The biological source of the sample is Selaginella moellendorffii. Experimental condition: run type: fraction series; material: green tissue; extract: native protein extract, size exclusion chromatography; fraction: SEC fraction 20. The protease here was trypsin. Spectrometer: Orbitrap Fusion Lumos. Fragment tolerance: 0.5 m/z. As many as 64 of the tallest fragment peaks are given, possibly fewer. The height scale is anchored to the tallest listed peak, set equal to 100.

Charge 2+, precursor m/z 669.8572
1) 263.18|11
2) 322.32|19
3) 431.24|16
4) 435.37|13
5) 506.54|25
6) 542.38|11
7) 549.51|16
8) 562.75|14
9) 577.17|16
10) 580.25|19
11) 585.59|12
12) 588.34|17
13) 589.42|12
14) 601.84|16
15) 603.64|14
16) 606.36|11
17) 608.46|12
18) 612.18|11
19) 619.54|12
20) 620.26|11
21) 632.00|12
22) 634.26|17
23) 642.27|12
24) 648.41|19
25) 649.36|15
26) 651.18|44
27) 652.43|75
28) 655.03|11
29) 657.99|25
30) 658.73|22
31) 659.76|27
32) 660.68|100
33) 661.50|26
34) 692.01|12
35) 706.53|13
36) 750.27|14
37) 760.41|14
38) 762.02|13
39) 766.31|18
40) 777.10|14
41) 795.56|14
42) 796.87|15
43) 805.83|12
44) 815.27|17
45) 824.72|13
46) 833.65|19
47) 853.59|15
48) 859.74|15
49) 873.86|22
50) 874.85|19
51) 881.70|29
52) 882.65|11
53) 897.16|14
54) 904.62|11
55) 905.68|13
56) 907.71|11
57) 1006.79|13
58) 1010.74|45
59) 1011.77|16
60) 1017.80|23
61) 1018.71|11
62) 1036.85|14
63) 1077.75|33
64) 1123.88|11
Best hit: SGALEDFLAIFR
Confidence in the match: 0.99
Other possibilities: n/a
Modifications: none; Molecular formula: C62H95N15O18; Theoretical neutral mass: 1337.6980 Da; Mass error: +1.4 ppm; Matched intensity: 30%; Cleavages seen: 7 of 11; Precursor neutral mass: 1337.700 Da
Ion assignments:
ion	m/z
y2	322.32
y3	435.37
y4	506.54
y5	619.54
y7	881.70
y8	1010.74
y9	1123.88
y9 2+	562.75
b8	833.65
b9	904.62
b10	1017.80
precursor-H2O 2+	660.68
y7 13C	882.65
y8 13C	1011.77
b10 13C	1018.71